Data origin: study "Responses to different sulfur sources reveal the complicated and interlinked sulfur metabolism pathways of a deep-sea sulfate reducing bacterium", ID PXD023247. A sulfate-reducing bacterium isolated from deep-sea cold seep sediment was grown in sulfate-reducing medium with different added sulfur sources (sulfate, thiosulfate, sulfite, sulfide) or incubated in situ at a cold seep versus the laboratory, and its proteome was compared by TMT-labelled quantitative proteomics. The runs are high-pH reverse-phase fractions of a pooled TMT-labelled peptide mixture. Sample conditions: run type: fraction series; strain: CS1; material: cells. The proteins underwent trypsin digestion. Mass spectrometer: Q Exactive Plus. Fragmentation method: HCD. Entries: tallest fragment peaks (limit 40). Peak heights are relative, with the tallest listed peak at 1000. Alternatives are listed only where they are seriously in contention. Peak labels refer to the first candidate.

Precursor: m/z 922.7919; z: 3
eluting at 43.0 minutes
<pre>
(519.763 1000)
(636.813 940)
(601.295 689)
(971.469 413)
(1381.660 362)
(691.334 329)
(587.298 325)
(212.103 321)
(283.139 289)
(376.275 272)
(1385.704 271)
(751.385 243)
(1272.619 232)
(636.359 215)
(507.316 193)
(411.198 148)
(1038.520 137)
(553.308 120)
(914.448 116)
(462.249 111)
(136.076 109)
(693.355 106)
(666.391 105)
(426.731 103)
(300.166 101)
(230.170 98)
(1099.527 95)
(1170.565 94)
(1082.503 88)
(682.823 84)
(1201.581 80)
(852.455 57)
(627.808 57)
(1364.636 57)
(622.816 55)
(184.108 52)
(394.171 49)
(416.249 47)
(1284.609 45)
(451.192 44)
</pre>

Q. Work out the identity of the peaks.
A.
376.275 → y1
507.316 → y2
636.359 → y3
751.385 → y4
914.448 → y5
971.469 → y6
1099.527 → y7
1170.565 → y8
1284.609 → y9
1381.660 → y10
691.334 → y10++
416.249 → b1
553.308 → b2
666.391 → b3
852.455 → b5
426.731 → b5++
462.249 → b6++
1038.520 → b7
519.763 → b7++
1201.581 → b8
601.295 → b8++
1272.619 → b9
636.813 → b9++
1385.704 → b10
693.355 → b10++
1082.503 → y7-NH3
1364.636 → y10-NH3
682.823 → y10-NH3++
627.808 → b9-H2O++
184.108 → internal-PN-CO
212.103 → internal-PN
283.139 → internal-PNA
411.198 → internal-PNAQ
136.076 → imm Y
230.170 → tag ion

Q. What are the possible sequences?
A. (tmt)-WHLGEADYALPNAQGYDEMK(tmt) (99%)

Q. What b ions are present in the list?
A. b1, b2, b3, b5, b6, b7, b8, b9 and b10.

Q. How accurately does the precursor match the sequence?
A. That is an error of +0.5 ppm, since the calculated m/z is 922.7914.